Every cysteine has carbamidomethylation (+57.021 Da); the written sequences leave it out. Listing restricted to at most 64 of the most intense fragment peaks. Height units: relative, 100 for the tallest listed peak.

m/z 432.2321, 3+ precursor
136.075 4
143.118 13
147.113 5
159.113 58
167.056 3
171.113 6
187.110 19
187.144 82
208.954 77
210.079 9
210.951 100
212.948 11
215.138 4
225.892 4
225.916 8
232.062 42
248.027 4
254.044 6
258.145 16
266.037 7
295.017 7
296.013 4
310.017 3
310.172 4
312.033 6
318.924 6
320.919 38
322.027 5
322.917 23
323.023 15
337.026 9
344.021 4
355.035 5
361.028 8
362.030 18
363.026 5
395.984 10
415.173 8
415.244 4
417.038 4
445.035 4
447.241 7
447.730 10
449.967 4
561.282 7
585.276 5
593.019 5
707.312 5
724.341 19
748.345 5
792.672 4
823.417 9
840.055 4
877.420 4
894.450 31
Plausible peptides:
1. TLSVAVYNHYK | firm, 99%
Modified residues: none
Formula: C60H91N15O17
Error: +2.1 ppm
Intensity explained: 27%
Cleavages seen: 8 of 10
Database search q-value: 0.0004
Peak labels:
imm Y 136.08
y1 147.11
a2 187.14
b2 215.14
internal-SVA 258.15
y2 310.17
internal-YNH 415.17
y3 447.24
y7++ 447.73
y4 561.28
y5-NH3 707.31
y5 724.34
y6 823.42
y7-NH3 877.42
y7 894.45

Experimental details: Digestion: trypsin. Acquisition details: instrument Q Exactive HF, fragmentation HCD.